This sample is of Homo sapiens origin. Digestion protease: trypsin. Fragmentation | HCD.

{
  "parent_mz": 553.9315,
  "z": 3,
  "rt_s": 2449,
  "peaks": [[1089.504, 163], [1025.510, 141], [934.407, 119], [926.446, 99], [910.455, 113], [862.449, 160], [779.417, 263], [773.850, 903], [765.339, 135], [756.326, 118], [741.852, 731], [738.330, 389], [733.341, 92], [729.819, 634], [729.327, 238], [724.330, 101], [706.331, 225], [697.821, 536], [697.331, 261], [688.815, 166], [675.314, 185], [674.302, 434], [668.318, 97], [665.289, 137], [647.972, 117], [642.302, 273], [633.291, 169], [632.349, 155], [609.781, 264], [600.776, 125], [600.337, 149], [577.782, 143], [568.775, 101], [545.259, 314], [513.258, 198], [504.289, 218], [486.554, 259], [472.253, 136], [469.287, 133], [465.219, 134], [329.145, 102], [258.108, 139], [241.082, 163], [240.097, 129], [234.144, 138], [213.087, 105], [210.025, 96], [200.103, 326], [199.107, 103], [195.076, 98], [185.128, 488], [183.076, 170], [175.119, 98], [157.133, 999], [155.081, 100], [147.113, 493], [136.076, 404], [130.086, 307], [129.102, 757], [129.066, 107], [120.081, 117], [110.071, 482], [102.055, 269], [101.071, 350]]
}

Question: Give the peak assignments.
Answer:
  157.133 a2
  773.850 y12(2+)
  129.102 y1-H2O
  741.852 y12-CH4SO(2+)
  729.819 y11-NH3(2+)
  147.113 y1
  185.128 b2
  674.302 y10(2+)
  136.076 imm. Y
  738.330 y11(2+)
  101.071 imm. Q
  200.103 internal AQ
  545.259 y8(2+)
  130.086 y1-NH3
  642.302 y10-CH4SO(2+)
  102.055 imm. E
  609.781 y9(2+)
  779.417 y6
  729.327 y11-H2O(2+)
  706.331 y11-CH4SO(2+)
  504.289 y4
  513.258 y8-CH4SO(2+)
  1089.504 y8
  862.449 y7-CH4SO
  632.349 y5
  577.782 y9-CH4SO(2+)
  1025.510 y8-CH4SO
  258.108 internal QE
  234.144 y2
  765.339 y12-NH3(2+)
  240.097 internal QE-H2O
  600.776 y9-H2O(2+)
  120.081 imm. F
  329.145 internal AQE
  926.446 y7

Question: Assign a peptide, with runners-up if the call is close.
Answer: IAQEEYM(ox)FQRNSK
Confidence: 99%
Close rivals: nothing close